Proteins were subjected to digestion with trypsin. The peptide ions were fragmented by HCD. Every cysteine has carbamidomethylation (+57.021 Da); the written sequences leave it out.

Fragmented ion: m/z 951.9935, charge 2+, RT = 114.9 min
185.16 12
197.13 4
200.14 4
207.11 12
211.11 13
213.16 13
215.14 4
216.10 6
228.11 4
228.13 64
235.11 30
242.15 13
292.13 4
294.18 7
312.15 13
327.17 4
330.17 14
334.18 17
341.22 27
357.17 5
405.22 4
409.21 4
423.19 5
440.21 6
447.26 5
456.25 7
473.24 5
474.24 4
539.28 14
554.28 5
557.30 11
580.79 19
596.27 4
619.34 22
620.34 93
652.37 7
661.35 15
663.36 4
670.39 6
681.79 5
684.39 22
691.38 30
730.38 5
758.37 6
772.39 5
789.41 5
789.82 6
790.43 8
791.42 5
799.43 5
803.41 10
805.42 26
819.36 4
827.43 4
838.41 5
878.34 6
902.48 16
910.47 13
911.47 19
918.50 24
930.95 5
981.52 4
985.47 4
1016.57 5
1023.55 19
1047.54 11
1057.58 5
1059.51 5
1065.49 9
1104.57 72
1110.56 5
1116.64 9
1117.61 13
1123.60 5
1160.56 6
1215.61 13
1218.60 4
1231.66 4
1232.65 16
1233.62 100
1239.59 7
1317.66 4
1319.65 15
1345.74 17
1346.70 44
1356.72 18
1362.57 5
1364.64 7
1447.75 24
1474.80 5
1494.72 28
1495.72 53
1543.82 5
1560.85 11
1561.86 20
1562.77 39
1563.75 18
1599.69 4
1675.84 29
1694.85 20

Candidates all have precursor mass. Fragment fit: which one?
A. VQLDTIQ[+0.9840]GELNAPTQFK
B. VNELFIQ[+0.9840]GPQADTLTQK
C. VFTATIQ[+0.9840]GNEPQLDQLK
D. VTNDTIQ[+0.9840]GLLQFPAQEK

Pick A, VQLDTIQ[+0.9840]GELNAPTQFK.

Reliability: 99%
Peak annotations: 197.13 internal TI-H2O, 200.14 a2, 211.11 b2-NH3, 215.14 internal TI, 228.13 b2, 242.15 internal QL, 294.18 y2, 312.15 internal LDT-H2O, 327.17 internal PTQ, 330.17 internal LDT, 341.22 b3, 357.17 internal QLD, 405.22 y3-NH3, 456.25 b4, 474.24 internal PTQF, 539.28 b5-H2O, 557.30 b5, 620.34 y5, 652.37 b6-H2O, 670.39 b6, 691.38 y6, 799.43 b7, 805.42 y7, 918.50 y8, 985.47 b9, 1047.54 y9, 1104.57 y10, 1215.61 y11-H2O, 1233.62 y11, 1346.70 y12, 1447.75 y13, 1562.77 y14, 1675.84 y15